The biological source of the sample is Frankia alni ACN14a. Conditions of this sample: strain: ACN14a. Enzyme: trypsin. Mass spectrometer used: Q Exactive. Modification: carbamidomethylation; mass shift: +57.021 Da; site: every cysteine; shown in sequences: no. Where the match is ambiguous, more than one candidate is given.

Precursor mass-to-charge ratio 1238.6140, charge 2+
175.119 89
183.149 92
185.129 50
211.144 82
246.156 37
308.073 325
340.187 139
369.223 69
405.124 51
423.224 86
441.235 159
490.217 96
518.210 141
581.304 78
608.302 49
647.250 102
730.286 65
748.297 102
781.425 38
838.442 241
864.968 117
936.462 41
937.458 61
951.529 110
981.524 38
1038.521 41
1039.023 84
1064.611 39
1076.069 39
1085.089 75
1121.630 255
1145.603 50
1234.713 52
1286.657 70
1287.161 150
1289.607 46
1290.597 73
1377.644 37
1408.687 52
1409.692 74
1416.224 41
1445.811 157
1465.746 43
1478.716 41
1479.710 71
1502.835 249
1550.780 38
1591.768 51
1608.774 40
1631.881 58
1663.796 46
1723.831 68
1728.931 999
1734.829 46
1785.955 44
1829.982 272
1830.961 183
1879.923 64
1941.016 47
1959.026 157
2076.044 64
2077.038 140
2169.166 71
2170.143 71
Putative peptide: M[Oxidation]CPIETPEGPNIGLIGSLSTFAR
How sure: 99%
PTMs: oxidation on M1
Molecular formula: C107H174N28O35S2
Calculated monoisotopic mass: 2475.2138 Da
Source protein: DNA-directed RNA polymerase subunit beta (rpoB, Q0RRT0)
Protein's organism: Frankia alni
Order not shown by the fragments: M1-C2, P10-N11, S17-L18, S19-F21
Peak identities: y1 = 175.119; internal PI-CO = 183.149; internal PI = 211.144; y2 = 246.156; b2 = 308.073; internal PIE = 340.187; b3 = 405.124; internal PIET = 441.235; a4 = 490.217; b4 = 518.210; y5 = 581.304; internal PEGPNI = 608.302; b5 = 647.250; b6-H2O = 730.286; b6 = 748.297; y7 = 781.425; y8 = 838.442; y17^2 = 864.968; y9 = 951.529; y10 = 1064.611; y21-H2O^2 = 1076.069; y21^2 = 1085.089; y11 = 1121.630; y12 = 1234.713; y14 = 1445.811; y15 = 1502.835; y16 = 1631.881; y17 = 1728.931; y18 = 1829.982; y19-H2O = 1941.016; y19 = 1959.026; y21 = 2169.166